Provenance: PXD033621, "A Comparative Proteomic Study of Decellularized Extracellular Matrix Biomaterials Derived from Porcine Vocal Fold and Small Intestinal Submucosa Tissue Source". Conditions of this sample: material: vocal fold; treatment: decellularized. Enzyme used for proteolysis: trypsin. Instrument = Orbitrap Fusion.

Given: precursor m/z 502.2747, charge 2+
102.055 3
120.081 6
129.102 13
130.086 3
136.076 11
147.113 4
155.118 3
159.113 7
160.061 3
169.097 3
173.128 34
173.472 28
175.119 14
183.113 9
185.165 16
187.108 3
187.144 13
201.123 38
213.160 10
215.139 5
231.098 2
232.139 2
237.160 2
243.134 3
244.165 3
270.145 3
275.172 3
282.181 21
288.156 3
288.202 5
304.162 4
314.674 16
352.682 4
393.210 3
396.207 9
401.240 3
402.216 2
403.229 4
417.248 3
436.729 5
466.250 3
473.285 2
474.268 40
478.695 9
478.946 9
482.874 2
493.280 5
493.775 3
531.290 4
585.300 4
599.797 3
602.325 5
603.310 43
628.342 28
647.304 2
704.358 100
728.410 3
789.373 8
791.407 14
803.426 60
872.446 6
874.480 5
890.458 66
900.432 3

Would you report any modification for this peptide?
No.

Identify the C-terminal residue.
R, arginine.

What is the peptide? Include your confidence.
ISVTEGIER
Confidence: near certain

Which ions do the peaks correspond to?
175.119 → y1+
304.162 → y2+
417.248 → y3+
474.268 → y4+
603.310 → y5+
704.358 → y6+
352.682 → y6++
803.426 → y7+
402.216 → y7++
890.458 → y8+
201.123 → b2+
401.240 → b4+
585.300 → y5-H2O+
393.210 → y7-H2O++
872.446 → y8-H2O+
436.729 → y8-H2O++
183.113 → b2-H2O+
282.181 → b3-H2O+
173.128 → a2+
159.113 → SV-CO internal
169.097 → SV-H2O internal
187.108 → SV internal
215.139 → IE-CO internal
231.098 → TE internal
243.134 → IE internal
270.145 → SVT-H2O internal
288.156 → SVT internal
102.055 → immonium E

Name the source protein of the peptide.
Desmoplakin (A0A480EUM4), residues 2645 to 2653; it is shared, with other genes numbering 5.

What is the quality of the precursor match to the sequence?
Calculated m/z: 502.2746; error: +0.3 ppm.